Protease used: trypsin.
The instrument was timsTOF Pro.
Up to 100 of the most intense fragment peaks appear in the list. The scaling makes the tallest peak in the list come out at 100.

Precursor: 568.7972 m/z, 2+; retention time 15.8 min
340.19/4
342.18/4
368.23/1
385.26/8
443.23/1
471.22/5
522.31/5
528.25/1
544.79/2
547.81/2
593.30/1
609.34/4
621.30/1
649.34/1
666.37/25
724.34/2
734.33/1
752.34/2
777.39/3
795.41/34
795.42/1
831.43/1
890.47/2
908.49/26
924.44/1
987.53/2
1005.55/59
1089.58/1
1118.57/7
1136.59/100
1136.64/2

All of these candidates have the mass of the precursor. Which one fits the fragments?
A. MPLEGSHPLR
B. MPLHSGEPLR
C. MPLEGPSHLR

Best fit: A
b and y ion matches: 11 for A, 6 for B and 8 for C.

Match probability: 99%
Annotation:
340.19: PLE internal
342.18: b3
368.23: y3-NH3
385.26: y3
443.23: a4
471.22: b4
522.31: y4
528.25: b5
609.34: y5
621.30: PLEGSH internal
649.34: y6-NH3
666.37: y6
724.34: a7
734.33: b7-H2O
752.34: b7
777.39: y7-H2O
795.41: y7
908.49: y8
987.53: y9-H2O
1005.55: y9
1136.59: parent